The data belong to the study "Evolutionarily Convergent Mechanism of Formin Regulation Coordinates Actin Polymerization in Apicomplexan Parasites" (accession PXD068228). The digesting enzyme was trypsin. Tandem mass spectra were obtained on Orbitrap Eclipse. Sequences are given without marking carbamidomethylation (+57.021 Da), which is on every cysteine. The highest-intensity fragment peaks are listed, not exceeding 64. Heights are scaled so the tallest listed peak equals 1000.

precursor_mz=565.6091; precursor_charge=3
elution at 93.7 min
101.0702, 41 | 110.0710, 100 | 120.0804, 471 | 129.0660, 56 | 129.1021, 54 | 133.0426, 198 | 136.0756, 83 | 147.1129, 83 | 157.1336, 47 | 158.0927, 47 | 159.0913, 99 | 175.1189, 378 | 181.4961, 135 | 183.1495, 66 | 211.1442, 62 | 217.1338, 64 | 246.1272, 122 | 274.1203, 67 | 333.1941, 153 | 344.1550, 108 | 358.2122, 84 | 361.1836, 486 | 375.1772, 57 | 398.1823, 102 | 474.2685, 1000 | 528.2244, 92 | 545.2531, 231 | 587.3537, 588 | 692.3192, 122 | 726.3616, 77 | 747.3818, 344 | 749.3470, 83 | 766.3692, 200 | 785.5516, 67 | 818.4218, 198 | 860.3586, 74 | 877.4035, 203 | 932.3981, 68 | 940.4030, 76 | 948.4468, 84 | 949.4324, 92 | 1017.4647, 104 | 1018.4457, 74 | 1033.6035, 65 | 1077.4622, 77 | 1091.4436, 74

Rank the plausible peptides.
FPWNFGQACIIADR
Confidence in the match: very strong

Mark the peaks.
101.0702 immonium Q | 120.0804 immonium F | 133.0426 immonium C(cam) | 158.0927 y1-NH3 | 159.0913 immonium W | 175.1189 y1 | 217.1338 a2 | 246.1272 int CI-CO | 274.1203 int CI | 344.1550 y3-NH3 | 361.1836 y3 | 398.1823 int PWN | 474.2685 y4 | 528.2244 b4-NH3 | 545.2531 b4 | 587.3537 y5 | 692.3192 b5 | 747.3818 y6 | 749.3470 b6 | 818.4218 y7 | 877.4035 b7 | 948.4468 b8 | 1091.4436 b9-NH3

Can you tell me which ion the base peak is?
m/z: 474.2685 | Ion: y4 | Description: the last 4 residues (IADR), charge 1+